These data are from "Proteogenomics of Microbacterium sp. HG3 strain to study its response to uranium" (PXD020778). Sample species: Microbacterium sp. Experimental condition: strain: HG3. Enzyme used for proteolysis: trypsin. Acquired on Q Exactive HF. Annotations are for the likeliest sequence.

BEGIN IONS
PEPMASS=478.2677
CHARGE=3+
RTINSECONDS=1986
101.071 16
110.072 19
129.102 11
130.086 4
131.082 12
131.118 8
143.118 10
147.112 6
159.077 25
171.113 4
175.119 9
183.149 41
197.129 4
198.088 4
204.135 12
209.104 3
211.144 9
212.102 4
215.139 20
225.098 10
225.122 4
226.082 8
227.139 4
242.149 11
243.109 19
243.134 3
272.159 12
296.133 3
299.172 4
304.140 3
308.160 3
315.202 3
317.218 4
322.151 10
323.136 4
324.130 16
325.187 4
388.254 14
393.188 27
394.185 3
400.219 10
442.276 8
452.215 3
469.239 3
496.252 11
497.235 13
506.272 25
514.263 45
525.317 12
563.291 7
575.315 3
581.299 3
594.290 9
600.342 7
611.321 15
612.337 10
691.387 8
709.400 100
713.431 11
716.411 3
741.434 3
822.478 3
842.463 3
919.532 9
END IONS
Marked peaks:
* 147.11 = y(1)
* 204.14 = y(2)
* 317.22 = y(3)
* 388.25 = y(4)
* 525.32 = y(5)
* 612.34 = y(6)
* 709.40 = y(7)
* 822.48 = y(8)
* 919.53 = y(9)
* 159.08 = b(2)
* 272.16 = b(3)
* 400.22 = b(4)
* 514.26 = b(5)
* 611.32 = b(6)
* 129.10 = y(1)-H2O
* 130.09 = y(1)-NH3
* 691.39 = y(7)-H2O
* 496.25 = b(5)-H2O
* 497.24 = b(5)-NH3
* 594.29 = b(6)-NH3
* 131.08 = a(2)
* 143.12 = int. GL-CO
* 171.11 = int. GL
* 183.15 = int. PL-CO
* 209.10 = int. HA
* 211.14 = int. PL
* 212.10 = int. NP
* 225.10 = int. SH
* 242.15 = int. LQ
* 243.11 = int. QN
* 296.13 = int. SHA
* 299.17 = int. GLQ
* 304.14 = int. PSH-H2O
* 322.15 = int. PSH
* 325.19 = int. NPL
* 393.19 = int. PSHA
* 506.27 = int. PSHAL
* 563.29 = int. PSHALG
* 101.07 = Imm-Q
* 110.07 = Imm-H
Likeliest peptide: TGLQNPLPSHALGK
Reliability: 99%
PTMs: none
Elemental formula: C63H105N19O19
Theoretical neutral mass: 1431.7834 Da
Mass error: -1.5 ppm
Explained intensity: 80%
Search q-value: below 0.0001
Measured neutral mass: 1431.781 Da
Stretches of unproven order: T1-G2